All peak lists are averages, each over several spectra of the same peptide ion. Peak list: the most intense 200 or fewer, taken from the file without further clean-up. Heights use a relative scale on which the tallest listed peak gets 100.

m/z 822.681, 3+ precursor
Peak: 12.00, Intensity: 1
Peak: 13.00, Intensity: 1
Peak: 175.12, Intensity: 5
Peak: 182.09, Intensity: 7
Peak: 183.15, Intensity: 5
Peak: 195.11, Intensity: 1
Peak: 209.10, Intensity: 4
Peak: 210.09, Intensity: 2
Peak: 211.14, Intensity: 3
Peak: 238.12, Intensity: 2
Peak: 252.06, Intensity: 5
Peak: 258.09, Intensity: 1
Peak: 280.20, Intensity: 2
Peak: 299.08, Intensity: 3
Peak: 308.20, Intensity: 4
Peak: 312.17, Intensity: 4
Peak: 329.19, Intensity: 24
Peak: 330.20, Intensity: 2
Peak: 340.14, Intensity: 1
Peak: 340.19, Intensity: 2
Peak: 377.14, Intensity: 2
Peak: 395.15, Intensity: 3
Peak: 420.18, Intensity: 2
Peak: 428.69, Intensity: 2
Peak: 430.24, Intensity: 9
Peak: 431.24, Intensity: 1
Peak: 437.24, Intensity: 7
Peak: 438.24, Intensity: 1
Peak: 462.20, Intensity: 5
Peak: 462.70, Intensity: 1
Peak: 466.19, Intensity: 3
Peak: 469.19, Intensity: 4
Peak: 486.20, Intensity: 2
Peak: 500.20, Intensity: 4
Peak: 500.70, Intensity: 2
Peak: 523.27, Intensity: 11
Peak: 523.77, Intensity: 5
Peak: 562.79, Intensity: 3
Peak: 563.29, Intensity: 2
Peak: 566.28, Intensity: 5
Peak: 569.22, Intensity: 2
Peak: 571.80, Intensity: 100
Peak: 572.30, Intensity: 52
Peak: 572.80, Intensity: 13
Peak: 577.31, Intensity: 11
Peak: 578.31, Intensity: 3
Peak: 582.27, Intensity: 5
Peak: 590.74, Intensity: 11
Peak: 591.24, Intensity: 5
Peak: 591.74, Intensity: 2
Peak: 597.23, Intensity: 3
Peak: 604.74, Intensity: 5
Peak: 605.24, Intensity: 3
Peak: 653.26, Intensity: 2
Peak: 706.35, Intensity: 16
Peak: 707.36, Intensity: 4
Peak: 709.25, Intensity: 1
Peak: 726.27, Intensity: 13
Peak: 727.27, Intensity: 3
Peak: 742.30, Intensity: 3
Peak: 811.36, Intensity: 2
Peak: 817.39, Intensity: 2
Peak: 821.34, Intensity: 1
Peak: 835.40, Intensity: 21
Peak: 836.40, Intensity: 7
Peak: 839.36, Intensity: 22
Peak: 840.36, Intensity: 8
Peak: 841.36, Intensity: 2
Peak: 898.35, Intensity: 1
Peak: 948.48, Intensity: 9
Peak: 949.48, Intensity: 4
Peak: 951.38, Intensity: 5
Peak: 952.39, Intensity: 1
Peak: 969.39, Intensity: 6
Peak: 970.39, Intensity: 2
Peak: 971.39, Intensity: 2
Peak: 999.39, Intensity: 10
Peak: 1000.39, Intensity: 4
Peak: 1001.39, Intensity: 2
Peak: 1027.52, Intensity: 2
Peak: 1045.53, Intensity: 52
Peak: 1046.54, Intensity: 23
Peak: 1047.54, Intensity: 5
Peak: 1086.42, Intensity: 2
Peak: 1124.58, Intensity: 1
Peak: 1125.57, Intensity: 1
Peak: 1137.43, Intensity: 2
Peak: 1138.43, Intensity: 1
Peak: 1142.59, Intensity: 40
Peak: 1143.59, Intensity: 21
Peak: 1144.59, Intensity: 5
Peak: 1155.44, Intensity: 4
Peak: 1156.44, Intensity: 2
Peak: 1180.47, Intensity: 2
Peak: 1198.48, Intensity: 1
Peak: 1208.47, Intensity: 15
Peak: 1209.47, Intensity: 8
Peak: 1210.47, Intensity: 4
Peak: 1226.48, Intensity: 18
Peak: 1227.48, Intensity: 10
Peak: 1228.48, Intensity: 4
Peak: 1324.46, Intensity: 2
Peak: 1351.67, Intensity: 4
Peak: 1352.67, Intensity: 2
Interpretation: C(cam)PHAMEIC(cam)SS(ph)APPLEEFTPGR
Match probability: 0.75
Lower-ranked matches: C(cam)PHAMEIC(cam)S(ph)SAPPLEEFTPGR, probability 0.25
Source protein: Oligopeptide transport ATP-binding protein OppD (oppD, P76027)
Fragment annotation (top candidate): y10^2 = 571.80, y10^2+i = 572.30, y9 = 1045.53, y10 = 1142.59, y3 = 329.19, y9+i = 1046.54, b7 = 839.36, y10+i = 1143.59, y7 = 835.40, b11-H3PO4 = 1226.48, y6 = 706.35, b6 = 726.27, y10^2+2i = 572.80, y5 = 577.31, y9^2 = 523.27, b8 = 999.39, b11-H3PO4+i = 1227.48, y8 = 948.48, y4 = 430.24, b7+i = 840.36, int. PPLE = 437.24, y7+i = 836.40, int. PL-CO = 183.15, y1 = 175.12, y10+2i = 1144.59, y9+2i = 1047.54, y9^2+i = 523.77, int. PPLEE = 566.28, int. HAME = 469.19, b8+i = 1000.39, y6+i = 707.36, int. PPL = 308.20, b10-H3PO4 = 1155.44, y3-NH3 = 312.17, y8+i = 949.48, int. HA = 209.10, b11-H3PO4+2i = 1228.48, b8^2 = 500.20, b6+i = 727.27, int. PL = 211.14, y10-H2O^2 = 562.79, b5 = 597.23, b4 = 466.19, b3 = 395.15, y5+i = 578.31, y3+i = 330.20, int. PLE = 340.19, b11 = 1324.46, y7-H2O = 817.39, a7 = 811.36, b7+2i = 841.36, b3-H2O = 377.14, b10-H3PO4+i = 1156.44, y9-H2O = 1027.52, a8 = 971.39, b9 = 1086.42, b8+2i = 1001.39, y10-H2O^2+i = 563.29, b8^2+i = 500.70, b7^2 = 420.18, y10-NH3 = 1125.57, b2 = 258.09, y4+i = 431.24, y10-H2O = 1124.58, int. PPLE+i = 438.24, int. PP = 195.11, int. HAM = 340.14

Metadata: The sample was obtained from Escherichia coli. Fragmentation type: HCD.